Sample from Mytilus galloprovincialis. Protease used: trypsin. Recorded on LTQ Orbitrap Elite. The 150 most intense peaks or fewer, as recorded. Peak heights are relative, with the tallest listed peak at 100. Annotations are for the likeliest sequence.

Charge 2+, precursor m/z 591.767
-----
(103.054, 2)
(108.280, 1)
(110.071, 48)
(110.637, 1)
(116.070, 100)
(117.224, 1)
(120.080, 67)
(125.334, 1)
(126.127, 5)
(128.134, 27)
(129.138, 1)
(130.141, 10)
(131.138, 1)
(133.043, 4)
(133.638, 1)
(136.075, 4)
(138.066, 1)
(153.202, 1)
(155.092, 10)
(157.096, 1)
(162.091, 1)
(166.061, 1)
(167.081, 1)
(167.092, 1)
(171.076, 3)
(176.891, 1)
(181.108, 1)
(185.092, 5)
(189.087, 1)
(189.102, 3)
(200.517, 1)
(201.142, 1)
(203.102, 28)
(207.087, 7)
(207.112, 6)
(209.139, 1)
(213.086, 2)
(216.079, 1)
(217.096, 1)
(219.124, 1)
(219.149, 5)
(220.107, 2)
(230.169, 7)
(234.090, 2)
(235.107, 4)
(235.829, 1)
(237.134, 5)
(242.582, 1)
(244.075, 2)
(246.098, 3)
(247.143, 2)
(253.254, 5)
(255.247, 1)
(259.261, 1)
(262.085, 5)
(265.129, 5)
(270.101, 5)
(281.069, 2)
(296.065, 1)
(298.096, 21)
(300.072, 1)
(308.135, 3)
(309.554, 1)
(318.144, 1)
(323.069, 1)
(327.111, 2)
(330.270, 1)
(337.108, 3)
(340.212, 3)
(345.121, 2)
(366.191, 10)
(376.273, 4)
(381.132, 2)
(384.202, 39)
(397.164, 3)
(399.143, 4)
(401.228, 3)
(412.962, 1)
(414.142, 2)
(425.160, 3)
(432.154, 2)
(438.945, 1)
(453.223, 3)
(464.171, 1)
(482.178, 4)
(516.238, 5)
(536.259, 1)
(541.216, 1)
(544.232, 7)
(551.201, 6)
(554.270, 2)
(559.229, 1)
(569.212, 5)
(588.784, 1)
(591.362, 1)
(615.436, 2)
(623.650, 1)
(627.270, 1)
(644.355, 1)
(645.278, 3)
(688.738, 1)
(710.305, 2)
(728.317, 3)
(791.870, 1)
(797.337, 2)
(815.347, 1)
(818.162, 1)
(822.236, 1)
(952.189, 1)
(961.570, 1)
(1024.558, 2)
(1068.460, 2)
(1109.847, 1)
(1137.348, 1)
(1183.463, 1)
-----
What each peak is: 110.071 H immonium; 116.070 y1; 120.080 F immonium; 126.127 tag reporter; 128.134 tag reporter; 129.138 tag reporter; 130.141 tag reporter; 131.138 tag reporter; 133.043 C(cam) immonium; 171.076 internal TS-H2O; 185.092 y2-H2O; 189.087 internal TS; 203.102 y2; 207.112 internal SF-CO; 209.139 internal VH-CO; 217.096 internal SF-H2O; 219.149 a2; 234.090 internal C(cam)T-CO; 235.107 internal SF; 237.134 internal VH; 244.075 internal C(cam)T-H2O; 247.143 b2; 262.085 internal C(cam)T; 270.101 internal HC(cam)-CO; 298.096 internal HC(cam); 366.191 b3-H2O; 381.132 internal HC(cam)T-H2O; 384.202 b3; 397.164 internal VHC(cam); 399.143 internal HC(cam)T; 516.238 a4; 544.232 b4; 627.270 b5-H2O; 645.278 b5; 728.317 b6-H2O; 815.347 b7-H2O
Top candidate: FVHC(cam)TTSFSP
Confidence: 99%
Other possibilities: none in contention
Modifications: carbamidomethylation on C4
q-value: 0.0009
From protein: Link domain-containing protein (MGAL_10B058414, A0A8B6BRW7)
Protein positions: 1069-1078